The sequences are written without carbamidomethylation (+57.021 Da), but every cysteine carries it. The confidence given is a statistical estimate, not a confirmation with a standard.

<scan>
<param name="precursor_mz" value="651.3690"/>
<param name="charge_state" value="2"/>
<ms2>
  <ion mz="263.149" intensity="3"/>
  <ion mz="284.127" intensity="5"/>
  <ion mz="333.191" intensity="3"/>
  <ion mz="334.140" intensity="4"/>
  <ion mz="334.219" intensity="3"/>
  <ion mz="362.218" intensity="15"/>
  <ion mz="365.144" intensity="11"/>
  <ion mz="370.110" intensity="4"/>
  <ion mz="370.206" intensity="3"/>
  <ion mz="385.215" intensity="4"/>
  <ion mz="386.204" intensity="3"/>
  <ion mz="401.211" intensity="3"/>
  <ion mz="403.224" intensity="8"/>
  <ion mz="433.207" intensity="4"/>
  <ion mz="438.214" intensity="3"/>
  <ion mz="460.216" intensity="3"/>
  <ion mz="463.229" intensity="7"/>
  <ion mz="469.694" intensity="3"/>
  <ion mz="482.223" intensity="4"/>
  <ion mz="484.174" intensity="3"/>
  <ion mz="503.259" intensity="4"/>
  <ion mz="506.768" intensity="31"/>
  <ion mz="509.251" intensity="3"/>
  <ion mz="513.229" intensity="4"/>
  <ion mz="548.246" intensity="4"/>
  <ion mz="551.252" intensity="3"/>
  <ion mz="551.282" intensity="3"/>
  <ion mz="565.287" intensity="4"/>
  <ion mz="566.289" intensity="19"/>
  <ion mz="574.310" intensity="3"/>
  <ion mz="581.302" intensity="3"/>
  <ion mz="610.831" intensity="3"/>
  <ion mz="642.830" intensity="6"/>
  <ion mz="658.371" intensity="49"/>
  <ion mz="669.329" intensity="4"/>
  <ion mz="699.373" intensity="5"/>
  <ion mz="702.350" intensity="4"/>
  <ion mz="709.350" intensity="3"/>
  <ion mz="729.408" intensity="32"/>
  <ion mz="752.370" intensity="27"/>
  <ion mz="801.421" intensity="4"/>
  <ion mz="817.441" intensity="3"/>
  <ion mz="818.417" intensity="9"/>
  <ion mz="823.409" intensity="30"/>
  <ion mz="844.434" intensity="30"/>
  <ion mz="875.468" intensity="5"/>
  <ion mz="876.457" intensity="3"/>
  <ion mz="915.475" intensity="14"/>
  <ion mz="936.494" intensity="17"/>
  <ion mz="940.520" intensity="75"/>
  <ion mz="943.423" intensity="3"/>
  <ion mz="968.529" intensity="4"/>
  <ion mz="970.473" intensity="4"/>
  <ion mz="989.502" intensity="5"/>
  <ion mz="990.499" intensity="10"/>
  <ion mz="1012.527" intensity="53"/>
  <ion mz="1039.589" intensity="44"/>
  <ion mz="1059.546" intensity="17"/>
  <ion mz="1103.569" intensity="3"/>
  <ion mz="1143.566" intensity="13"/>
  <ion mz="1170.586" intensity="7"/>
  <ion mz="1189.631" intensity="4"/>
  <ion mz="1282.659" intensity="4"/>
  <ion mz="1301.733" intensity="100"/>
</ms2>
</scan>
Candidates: not identified
Measured neutral mass: 1300.723 Da

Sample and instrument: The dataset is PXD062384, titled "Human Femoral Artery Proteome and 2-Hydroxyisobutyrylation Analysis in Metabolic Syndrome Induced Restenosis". Sample species: Homo sapiens. Protein digestion was performed with trypsin. The peptides were measured on timsTOF Pro. The software merged each recognised isotope cluster into one peak at charge 1.